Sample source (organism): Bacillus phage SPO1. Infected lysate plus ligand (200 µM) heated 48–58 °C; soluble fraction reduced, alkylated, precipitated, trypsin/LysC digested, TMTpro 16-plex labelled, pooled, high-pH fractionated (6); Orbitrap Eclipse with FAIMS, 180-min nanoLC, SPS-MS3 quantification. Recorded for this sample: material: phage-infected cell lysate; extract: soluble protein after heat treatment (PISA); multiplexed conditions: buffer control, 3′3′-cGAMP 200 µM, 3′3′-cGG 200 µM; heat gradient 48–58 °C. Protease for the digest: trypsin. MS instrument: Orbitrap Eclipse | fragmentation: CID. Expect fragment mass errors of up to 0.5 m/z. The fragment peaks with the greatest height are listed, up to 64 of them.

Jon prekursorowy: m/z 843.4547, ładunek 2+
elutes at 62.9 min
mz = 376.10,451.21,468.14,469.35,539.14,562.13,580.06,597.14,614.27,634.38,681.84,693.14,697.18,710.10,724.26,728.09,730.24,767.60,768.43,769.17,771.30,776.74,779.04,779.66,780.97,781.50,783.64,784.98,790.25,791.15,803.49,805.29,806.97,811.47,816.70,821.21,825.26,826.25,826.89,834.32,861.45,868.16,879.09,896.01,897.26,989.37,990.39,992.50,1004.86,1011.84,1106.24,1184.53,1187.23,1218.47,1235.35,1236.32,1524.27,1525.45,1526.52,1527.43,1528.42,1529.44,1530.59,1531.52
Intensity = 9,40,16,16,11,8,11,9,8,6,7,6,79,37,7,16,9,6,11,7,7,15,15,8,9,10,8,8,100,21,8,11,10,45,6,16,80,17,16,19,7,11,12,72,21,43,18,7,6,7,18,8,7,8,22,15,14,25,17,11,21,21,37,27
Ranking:
1. [TMTpro]-M[Dioxidation]NDAQPLEK[TMTpro]: 90%
Chemical formula: C59[13C]14H122N14[15N]4O24S; Calculated monoisotopic mass: 1684.8951 Da; Error: -0.2 ppm; Share of listed intensity explained: 42%; Neutral mass: 1684.895 Da; Residues the ladder does not order: N2-D3, A4-Q5
Assignments: 790.25 is y4, 697.18 is b3, 896.01 is b5, 989.37 is y6, 451.21 is y1, 1235.35 is b8, 791.15 is y4 13C, 834.32 is precursor-H2O++, 990.39 is y6 13C, 1106.24 is b7, 468.14 is b1, 1236.32 is b8 13C, 879.09 is b5-NH3, 580.06 is y2, 1218.47 is y8, 562.13 is y2-H2O, 693.14 is y3